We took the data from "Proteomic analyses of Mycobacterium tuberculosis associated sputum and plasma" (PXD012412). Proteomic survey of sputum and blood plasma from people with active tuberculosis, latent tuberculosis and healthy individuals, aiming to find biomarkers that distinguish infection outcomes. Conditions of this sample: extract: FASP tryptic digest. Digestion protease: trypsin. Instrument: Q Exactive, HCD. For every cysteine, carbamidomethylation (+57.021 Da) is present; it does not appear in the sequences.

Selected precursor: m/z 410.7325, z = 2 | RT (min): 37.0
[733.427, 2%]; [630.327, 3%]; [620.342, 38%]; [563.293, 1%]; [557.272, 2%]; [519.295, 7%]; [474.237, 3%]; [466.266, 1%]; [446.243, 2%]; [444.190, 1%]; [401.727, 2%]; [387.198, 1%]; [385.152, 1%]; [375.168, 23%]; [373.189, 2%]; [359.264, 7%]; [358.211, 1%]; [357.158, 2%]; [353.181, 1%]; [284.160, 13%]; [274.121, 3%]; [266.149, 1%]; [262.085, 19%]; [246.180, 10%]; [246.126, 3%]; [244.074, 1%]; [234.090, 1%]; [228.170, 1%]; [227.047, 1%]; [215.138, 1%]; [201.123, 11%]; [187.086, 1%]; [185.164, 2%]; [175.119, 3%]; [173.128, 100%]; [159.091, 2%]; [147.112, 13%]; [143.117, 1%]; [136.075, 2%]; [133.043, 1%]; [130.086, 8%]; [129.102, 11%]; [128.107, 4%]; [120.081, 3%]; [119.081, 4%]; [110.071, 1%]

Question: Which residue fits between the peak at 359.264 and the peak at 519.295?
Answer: Here the gap is 160.031, a match for cysteine (C) with carbamidomethylation with its residue mass of 160.031.

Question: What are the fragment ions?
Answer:
m/z 129.102: y1-H2O
m/z 130.086: y1-NH3
m/z 133.043: immonium C(cam)
m/z 147.112: y1
m/z 173.128: a2
m/z 201.123: b2
m/z 215.138: internal LT
m/z 228.170: y2-H2O
m/z 234.090: internal TC-CO
m/z 244.074: internal TC-H2O
m/z 246.126: internal CL-CO
m/z 246.180: y2
m/z 262.085: internal TC
m/z 274.121: internal CL
m/z 284.160: b3-H2O
m/z 357.158: internal LTC-H2O
m/z 358.211: y6-H2O^2
m/z 359.264: y3
m/z 373.189: internal CLV
m/z 375.168: internal LTC
m/z 401.727: precursor-H2O^2
m/z 444.190: b4-H2O
m/z 474.237: internal TCLV
m/z 519.295: y4
m/z 557.272: b5-H2O
m/z 620.342: y5
m/z 733.427: y6

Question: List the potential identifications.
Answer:
1. SLTCLVK 99%